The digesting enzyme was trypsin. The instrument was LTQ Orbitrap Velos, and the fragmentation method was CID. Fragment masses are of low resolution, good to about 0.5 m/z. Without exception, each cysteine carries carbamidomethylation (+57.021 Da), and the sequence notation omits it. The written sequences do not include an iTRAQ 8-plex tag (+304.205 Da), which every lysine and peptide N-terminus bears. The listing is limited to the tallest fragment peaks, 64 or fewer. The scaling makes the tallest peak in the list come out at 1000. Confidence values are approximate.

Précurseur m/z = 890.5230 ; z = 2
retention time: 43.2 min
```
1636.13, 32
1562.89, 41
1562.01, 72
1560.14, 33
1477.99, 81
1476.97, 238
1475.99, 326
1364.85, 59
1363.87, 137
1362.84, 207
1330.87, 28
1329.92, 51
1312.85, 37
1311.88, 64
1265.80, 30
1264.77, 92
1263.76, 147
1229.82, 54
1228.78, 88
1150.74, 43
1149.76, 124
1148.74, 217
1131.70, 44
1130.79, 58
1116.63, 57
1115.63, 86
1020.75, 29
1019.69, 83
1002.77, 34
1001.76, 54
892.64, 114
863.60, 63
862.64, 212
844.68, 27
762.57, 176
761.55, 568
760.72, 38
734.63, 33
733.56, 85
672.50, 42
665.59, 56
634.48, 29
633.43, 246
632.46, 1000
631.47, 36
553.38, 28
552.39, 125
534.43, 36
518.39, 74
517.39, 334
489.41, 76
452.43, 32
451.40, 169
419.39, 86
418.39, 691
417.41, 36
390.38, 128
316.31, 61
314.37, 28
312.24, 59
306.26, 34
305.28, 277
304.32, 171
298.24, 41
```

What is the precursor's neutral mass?
1779.031 Da, the result of (m/z minus 1.00728) times 2.

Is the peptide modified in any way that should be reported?
Modifications to report: none.

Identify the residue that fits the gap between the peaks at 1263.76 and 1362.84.
gap=99.08; residue=valine (V); residue mass=99.07

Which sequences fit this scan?
LVDEEPQLTK [90%]

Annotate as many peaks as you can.
| m/z | ion |
|---|---|
| 390.38 | a1 |
| 418.39 | b1 |
| 419.39 | b1 M+1 |
| 451.40 | y1 |
| 452.43 | y1 M+1 |
| 489.41 | a2 |
| 517.39 | b2 |
| 518.39 | b2 M+1 |
| 534.43 | y2-18 |
| 552.39 | y2 |
| 553.38 | y2 M+1 |
| 632.46 | b3 |
| 633.43 | b3 M+1 |
| 665.59 | y3 |
| 733.56 | a4 |
| 761.55 | b4 |
| 762.57 | b4 M+1 |
| 862.64 | a5 |
| 1001.76 | y6-18 |
| 1002.77 | y6-18 M+1 |
| 1019.69 | y6 |
| 1020.75 | y6 M+1 |
| 1115.63 | b7 |
| 1116.63 | b7 M+1 |
| 1130.79 | y7-18 |
| 1148.74 | y7 |
| 1149.76 | y7 M+1 |
| 1228.78 | b8 |
| 1229.82 | b8 M+1 |
| 1263.76 | y8 |
| 1264.77 | y8 M+1 |
| 1311.88 | b9-18 |
| 1329.92 | b9 |
| 1330.87 | b9 M+1 |
| 1362.84 | y9 |
| 1363.87 | y9 M+1 |